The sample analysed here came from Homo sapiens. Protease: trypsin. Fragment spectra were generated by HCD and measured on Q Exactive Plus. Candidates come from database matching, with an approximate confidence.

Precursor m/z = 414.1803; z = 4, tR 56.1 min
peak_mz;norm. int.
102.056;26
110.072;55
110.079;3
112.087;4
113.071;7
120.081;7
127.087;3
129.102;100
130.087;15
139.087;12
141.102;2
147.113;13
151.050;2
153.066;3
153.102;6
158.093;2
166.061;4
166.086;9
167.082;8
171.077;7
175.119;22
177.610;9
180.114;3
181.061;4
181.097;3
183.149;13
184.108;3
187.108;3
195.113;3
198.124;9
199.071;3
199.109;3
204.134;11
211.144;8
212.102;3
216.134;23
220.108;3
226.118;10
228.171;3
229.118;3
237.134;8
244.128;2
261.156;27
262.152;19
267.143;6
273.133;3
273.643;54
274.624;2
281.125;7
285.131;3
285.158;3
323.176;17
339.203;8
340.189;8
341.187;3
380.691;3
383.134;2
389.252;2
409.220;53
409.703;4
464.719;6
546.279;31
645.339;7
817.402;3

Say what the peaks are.
110.072: H immonium, 273.643: y4²⁺, 409.220: y3, 546.279: y4, 102.056: E immonium, 216.134: b2, 175.119: y1, 262.152: y2, 323.176: y5²⁺, 198.124: b2-H2O, 237.134: int(VH), 645.339: y5, 120.081: F immonium, 464.719: y8-H2O²⁺, 112.087: R-NH3 immonium, 199.109: b2-NH3, 285.158: b3-H3PO4, 380.691: y6²⁺, 212.102: int(PN), 817.402: y7, 273.133: y7³⁺, 184.108: int(PN-CO), 383.134: b3, 158.093: y1-NH3

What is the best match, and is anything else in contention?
{"SKS[Phospho]PNNEGDVHFSR": "90%", "S[Phospho]KSPNNEGDVHFSR": "5%"}
Positional isomers that this scan does not fully resolve.

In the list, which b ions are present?
b2 and b3.

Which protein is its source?
Zinc finger and BTB domain-containing protein 38 (ZBTB38, Q8NAP3), residues 307 to 320.

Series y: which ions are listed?
y1, y2, y3, y4, y5, y6 and y7.